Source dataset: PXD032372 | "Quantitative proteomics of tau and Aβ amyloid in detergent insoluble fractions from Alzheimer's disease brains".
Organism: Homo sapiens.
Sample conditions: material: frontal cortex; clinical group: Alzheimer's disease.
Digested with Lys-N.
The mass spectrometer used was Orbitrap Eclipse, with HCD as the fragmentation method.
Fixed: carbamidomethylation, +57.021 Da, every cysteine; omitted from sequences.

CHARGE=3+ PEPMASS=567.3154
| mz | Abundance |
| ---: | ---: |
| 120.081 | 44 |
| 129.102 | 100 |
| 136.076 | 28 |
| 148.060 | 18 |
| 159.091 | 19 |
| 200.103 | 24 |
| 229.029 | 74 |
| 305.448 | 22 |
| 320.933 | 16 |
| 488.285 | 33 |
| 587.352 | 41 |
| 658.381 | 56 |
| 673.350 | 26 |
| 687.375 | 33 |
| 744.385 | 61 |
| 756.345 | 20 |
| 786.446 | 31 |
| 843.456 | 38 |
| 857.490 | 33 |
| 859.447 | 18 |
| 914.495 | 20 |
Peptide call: KQTSLDAVAQAVVDRV (90%)
Modifications: none; Calculated monoisotopic mass: 1698.9264 Da; Precursor mass error: -1.2 ppm; Intensity explained: 54%; Bond coverage: 7 of 15; Protein match: TGF-beta-activated kinase 1 and MAP3K7-binding protein 1 (TAB1, Q15750); Protein positions: 319-334; Measured neutral mass: 1698.924 Da; Residues the ladder does not order: K1-D6, V13-V16
Fragment ions: 488.285 = y4 | 587.352 = y5 | 658.381 = y6 | 786.446 = y7 | 857.490 = y8 | 673.350 = b6 | 744.385 = b7 | 843.456 = b8 | 914.495 = b9 | 120.081 = b2-H2O^2 | 200.103 = int AQ